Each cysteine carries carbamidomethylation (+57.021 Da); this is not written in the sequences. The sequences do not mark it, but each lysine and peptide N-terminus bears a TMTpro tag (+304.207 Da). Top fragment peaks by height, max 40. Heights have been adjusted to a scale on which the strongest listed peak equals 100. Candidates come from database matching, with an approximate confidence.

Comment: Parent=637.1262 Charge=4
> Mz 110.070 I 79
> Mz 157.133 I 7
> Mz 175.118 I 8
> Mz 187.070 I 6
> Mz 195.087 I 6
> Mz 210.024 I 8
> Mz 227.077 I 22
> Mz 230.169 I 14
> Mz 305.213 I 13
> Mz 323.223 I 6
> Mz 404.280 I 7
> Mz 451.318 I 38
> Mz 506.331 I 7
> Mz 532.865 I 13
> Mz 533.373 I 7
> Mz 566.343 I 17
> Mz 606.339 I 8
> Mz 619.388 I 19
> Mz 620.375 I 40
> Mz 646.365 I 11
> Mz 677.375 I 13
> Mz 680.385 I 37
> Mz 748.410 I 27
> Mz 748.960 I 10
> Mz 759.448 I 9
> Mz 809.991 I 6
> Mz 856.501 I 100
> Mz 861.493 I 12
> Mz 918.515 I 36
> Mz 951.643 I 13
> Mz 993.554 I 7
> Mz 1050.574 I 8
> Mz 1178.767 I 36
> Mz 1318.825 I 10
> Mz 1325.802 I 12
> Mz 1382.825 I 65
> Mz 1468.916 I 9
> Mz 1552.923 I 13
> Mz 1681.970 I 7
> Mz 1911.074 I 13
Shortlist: {"KITLNM[Oxidation]GLGEAINDK": "firm, 99%"}
Molecular formula: C93[13C]21H196N22[15N]6O33S
Calculated mass: 2544.4767 Da
Error: -0.4 ppm
Intensity explained: 37%
Cleavages seen: 11 of 14
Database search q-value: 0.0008
Observed mass: 2544.476 Da
Termini: one end was not made by the enzyme
Peak identities:
* 305.213 = whole tag
* 451.318 = y1
* 532.865 = b4(2+)
* 566.343 = y2
* 680.385 = y3
* 951.643 = b3
* 993.554 = y6
* 1050.574 = y7
* 1178.767 = b5
* 1318.825 = b7-CH4SO
* 1325.802 = b6
* 1382.825 = b7
* 1552.923 = b9
* 1681.970 = b10

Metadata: enzyme=trypsin. MS used: Orbitrap Exploris 480. Where isotope peaks gave a fragment's charge, it was converted to its singly charged m/z.